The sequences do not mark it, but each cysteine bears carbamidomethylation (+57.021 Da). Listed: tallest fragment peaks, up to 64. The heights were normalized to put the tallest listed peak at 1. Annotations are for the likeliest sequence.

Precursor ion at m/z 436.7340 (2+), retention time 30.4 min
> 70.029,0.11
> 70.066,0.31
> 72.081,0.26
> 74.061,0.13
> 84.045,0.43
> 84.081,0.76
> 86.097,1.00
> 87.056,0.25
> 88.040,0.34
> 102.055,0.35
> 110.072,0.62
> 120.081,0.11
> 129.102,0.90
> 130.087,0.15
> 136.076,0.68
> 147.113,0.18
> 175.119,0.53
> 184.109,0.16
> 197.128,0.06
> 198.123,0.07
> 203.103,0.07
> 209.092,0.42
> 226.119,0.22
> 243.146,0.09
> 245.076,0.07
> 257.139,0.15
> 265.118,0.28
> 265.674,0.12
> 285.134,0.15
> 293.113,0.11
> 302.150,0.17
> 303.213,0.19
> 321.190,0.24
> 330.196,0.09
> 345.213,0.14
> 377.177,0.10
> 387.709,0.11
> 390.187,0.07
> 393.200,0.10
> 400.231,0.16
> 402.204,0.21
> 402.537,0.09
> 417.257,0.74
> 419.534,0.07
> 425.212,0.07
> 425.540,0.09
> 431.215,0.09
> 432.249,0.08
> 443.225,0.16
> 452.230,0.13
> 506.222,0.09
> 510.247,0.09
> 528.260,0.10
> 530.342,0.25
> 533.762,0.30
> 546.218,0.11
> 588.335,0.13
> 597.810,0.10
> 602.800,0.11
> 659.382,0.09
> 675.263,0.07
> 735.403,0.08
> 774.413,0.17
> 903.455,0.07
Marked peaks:
| m/z | ion |
|---|---|
| 70.066 | P immonium |
| 72.081 | V immonium |
| 74.061 | T immonium |
| 84.081 | K-NH3 immonium |
| 110.072 | H immonium |
| 120.081 | F immonium |
| 129.102 | y1-H2O |
| 130.087 | y1-NH3 |
| 147.113 | y1 |
| 257.139 | a2 |
| 285.134 | b2 |
| 345.213 | y3 |
| 432.249 | y4 |
| 510.247 | b5-H2O |
| 528.260 | b5 |
| 588.335 | y6 |
| 735.403 | y7 |
Candidate sequences: {"HFGVSPTK": 0.99}
Modified residues: none
Chemical formula: C40H61N11O11
Calculated monoisotopic mass: 871.4552 Da
Backbone bonds with an ion: 5 of 7
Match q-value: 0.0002
Protein: Aspartyl protease (PBR_1656, D8DVP8)
Location: 204-211
Taxon: Segatella baroniae
Neutral mass: 871.453 Da
Probable co-eluting peptide: NKYEDEINKR (3+, m/z 436.89): y1 175.119, b2 243.146, y2 303.213, y3 417.257, y4 530.342, y5 659.382, y6 774.413, y7 903.455

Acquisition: The specimen is from Segatella baroniae B14. The sample: strain: B14; material: cells; medium: M2-B. The protease here was trypsin. MS2 spectra: HCD, acquired on Q Exactive HF.